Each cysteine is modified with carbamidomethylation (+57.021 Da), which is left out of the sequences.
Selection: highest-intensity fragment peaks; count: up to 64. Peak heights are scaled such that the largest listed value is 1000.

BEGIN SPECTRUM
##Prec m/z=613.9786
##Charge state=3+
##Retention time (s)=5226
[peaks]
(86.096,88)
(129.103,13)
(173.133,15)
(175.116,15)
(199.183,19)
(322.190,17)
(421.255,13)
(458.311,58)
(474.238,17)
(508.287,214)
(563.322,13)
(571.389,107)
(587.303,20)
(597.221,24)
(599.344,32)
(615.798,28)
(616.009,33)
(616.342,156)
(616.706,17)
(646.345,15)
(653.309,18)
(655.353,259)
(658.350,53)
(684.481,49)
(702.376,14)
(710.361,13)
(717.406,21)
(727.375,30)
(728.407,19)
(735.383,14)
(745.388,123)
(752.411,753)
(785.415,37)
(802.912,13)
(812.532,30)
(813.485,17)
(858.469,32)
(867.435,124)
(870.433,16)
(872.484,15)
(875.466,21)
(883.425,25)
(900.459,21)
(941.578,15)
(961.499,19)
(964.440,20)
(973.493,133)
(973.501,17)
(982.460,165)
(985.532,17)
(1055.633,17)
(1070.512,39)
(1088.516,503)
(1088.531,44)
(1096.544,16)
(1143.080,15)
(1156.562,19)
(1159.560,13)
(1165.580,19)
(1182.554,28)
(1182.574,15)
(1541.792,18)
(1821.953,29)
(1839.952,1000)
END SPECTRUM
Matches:
1) TSERLASLDDPFSVFR (confidence 0.99)
Molecular formula: C81H126N22O27; Error: -1.3 ppm; Matched intensity: 55%
Fragment ions: 175.116: y1 +R, 322.190: y2 +F, 421.255: y3 +V, 508.287: y4 +S, 655.353: y5 +F, 752.411: y6 +P, 867.435: y7 +D, 982.460: y8 +D, 1182.574: y10 +SL, 474.238: b4, 658.350: b6 +LA, 745.388: b7 +S, 858.469: b8 +L, 973.493: b9 +D, 1088.516: b10 +D, 735.383: y6-NH3, 964.440: y8-H2O, 727.375: b7-H2O, 1070.512: b10-H2O, 86.096: imm. L/I
Looks chimeric with: EKSAQQLNEQLLGLLR (3+, m/z 614.01): 458.311: y4, 571.389: y5, 785.415: b7, 812.532: y7, 941.578: y8, 1156.562: b10

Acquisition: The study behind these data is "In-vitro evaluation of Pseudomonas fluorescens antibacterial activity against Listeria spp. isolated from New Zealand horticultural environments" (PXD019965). Source organism: Pseudomonas fluorescens. Cultures grown 24 h in BHI broth, pelleted; whole-cell lysates urea-denatured, cysteines alkylated with iodoacetamide, trypsin digested; nanoLC-MS/MS on TripleTOF 6600 with information-dependent acquisition, ProteinPilot search against UniProt P. fluorescens. Experimental condition: material: cells; medium: BHI broth; time: 24 h growth; extract: whole-cell lysate, tryptic digest. The peptides result from digestion with trypsin. MS/MS acquired on TripleTOF 6600.